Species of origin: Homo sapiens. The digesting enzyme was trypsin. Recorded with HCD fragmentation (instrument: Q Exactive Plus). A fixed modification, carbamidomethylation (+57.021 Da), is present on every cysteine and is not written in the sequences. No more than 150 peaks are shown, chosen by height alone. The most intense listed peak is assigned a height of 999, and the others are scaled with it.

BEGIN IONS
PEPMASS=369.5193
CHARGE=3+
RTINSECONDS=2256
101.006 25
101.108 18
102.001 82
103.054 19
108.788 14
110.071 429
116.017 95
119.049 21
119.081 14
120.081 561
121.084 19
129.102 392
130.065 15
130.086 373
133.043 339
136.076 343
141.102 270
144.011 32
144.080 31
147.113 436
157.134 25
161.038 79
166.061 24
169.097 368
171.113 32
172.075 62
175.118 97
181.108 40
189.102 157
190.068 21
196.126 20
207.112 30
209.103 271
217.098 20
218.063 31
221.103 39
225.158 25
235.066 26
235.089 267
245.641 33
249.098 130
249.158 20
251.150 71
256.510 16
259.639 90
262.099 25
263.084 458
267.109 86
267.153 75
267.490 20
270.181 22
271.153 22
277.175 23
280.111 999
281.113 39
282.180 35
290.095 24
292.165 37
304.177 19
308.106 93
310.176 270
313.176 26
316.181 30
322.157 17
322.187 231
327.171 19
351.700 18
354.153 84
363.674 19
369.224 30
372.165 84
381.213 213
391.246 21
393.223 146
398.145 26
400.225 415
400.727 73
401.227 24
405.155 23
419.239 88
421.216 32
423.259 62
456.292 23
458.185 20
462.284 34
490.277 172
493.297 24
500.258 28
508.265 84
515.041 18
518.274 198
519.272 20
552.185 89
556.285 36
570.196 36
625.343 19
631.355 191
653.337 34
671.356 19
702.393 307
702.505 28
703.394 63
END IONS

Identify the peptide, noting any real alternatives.
CFPAIHAYK
ID confidence: 0.99
Other candidates: none

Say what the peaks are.
  101.11 immonium K
  110.07 immonium H
  120.08 immonium F
  121.08 immonium F M+1
  129.10 y1-18
  130.09 y1-17
  133.04 a1
  136.08 immonium Y
  141.10 internal PA-28
  147.11 y1
  169.10 internal PA
  181.11 internal HA-28
  209.10 internal HA
  251.15 internal IH
  259.64 y4^2+
  267.15 y7^3+
  267.49 y7^3+ M+1
  280.11 a2
  281.11 a2 M+1
  282.18 internal PAI
  290.10 b2-18
  292.17 y2-18
  308.11 b2
  310.18 y2
  316.18 y5^2+
  322.19 internal AIH
  351.70 y6^2+
  363.67 b6^2+
  372.17 internal HAY
  381.21 y3
  393.22 internal AIHA
  400.23 y7^2+
  400.73 y7^2+ M+1
  401.23 y7^2+ M+2
  405.16 b3
  419.24 internal PAIH
  458.19 b4-18
  490.28 internal PAIHA
  500.26 y4-18
  518.27 y4
  519.27 y4 M+1
  631.36 y5
  653.34 internal PAIHAY
  702.39 y6
  703.39 y6 M+1